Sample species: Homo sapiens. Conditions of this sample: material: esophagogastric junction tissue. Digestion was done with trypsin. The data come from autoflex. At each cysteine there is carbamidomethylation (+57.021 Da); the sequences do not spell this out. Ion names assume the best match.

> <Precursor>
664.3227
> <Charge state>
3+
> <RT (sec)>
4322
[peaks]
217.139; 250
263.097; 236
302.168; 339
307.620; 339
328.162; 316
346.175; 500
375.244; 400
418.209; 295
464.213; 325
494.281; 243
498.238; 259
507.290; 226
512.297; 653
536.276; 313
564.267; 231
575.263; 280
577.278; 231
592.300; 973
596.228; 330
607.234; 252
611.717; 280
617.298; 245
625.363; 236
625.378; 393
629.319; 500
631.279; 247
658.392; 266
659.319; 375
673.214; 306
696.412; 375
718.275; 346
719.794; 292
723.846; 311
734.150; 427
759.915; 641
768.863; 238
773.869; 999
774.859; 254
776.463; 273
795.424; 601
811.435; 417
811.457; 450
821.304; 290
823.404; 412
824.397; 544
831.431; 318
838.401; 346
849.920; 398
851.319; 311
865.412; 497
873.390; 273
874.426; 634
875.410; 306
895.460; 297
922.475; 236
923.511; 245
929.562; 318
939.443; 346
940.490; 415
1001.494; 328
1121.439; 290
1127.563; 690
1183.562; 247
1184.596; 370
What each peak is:
m/z 512.297: y4
m/z 625.378: y5 +L
m/z 696.412: y6 +A
m/z 811.435: y7 +D
m/z 940.490: y8 +E
m/z 1183.562: y10 +GW
m/z 592.300: y10++
m/z 773.869: y13++ +TDF
m/z 823.404: y14++ +V
m/z 939.443: y16++ +MT
m/z 346.175: b3 +IMT
m/z 865.412: b8
m/z 494.281: y4-H2O
m/z 922.475: y8-H2O
m/z 217.139: a2
m/z 302.168: internal TVT
Best candidate: IMTVTDFGWEDALHTVR [99%]
Modified residues: none
Chemical formula: C89H135N23O27S
Calculated mass: 1989.9618 Da
Share of listed intensity explained: 31%
Precursor neutral mass: 1989.946 Da
Specificity: one end was not made by the enzyme